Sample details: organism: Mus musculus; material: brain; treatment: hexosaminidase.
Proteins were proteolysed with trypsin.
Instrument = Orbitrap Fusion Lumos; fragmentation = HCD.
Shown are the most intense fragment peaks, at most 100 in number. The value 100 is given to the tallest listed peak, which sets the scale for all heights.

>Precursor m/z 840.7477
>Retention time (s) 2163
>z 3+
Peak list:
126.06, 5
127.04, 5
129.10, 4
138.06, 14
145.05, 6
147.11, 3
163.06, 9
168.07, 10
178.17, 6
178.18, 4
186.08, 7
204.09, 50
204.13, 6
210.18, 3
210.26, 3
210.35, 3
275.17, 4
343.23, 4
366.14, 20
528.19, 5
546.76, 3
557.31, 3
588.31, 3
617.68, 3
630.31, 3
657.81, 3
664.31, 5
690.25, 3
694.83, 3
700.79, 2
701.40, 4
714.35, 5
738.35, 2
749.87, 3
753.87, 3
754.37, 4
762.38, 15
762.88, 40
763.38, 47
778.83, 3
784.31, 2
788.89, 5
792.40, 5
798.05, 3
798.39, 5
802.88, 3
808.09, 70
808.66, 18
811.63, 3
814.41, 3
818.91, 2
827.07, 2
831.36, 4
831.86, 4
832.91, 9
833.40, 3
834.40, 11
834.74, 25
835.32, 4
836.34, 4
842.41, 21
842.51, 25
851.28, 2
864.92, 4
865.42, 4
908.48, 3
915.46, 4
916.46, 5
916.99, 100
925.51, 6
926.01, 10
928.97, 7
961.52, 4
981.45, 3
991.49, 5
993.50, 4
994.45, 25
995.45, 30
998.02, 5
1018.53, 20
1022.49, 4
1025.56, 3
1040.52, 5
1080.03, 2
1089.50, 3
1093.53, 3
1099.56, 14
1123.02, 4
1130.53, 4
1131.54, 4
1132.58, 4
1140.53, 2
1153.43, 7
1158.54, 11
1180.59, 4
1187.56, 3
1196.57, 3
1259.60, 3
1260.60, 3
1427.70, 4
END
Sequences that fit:
#1 KLEQEQEGEKDIATEKPGS(+79.97)PVK (55%)
Peak annotations: 147.11 y1, 343.23 y3, 664.31 y6, 792.40 y7, 1022.49 y9, 1093.53 y10, 1196.57 y21^2, 657.81 b11^2, 1427.70 b12, 714.35 b12^2, 749.87 b13^2, 864.92 b15^2, 928.97 b16^2, 1089.50 b19^2, 1187.56 b21^2, 129.10 y1-H2O, 1040.52 b19-H3PO4^2, 808.09 p-H3PO4^3, 834.74 p-H2O^3, 865.42 b15^2 13C